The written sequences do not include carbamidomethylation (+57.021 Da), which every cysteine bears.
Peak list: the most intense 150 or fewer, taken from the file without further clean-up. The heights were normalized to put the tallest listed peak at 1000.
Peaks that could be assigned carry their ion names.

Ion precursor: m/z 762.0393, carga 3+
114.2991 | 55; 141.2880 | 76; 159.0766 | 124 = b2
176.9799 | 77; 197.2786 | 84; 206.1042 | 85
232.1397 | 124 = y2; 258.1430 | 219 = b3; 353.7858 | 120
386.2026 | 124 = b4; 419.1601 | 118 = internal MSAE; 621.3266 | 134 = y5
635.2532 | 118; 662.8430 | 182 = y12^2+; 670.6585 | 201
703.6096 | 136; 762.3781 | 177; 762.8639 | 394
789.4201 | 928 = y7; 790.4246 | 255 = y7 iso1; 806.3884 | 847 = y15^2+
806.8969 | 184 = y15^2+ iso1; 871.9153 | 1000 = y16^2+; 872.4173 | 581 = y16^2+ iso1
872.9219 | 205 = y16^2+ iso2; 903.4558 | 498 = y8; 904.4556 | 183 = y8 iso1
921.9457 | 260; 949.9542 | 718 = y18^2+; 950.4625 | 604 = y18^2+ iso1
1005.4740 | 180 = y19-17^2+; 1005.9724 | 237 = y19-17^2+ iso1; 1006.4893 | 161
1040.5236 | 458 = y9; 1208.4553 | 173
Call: TGVQGVMSAEGNLHNPALFEGR
Confidence in the match: confident, 99%
Other contenders: nothing close
Modifications: none | Chemical formula: C97H154N30O32S | Monoisotopic mass: 2283.1066 Da | Share of listed intensity explained: 79% | Organism: Homo sapiens | Precursor neutral mass: 2283.096 Da

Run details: The sample originates from Homo sapiens. The fragments were produced by HCD.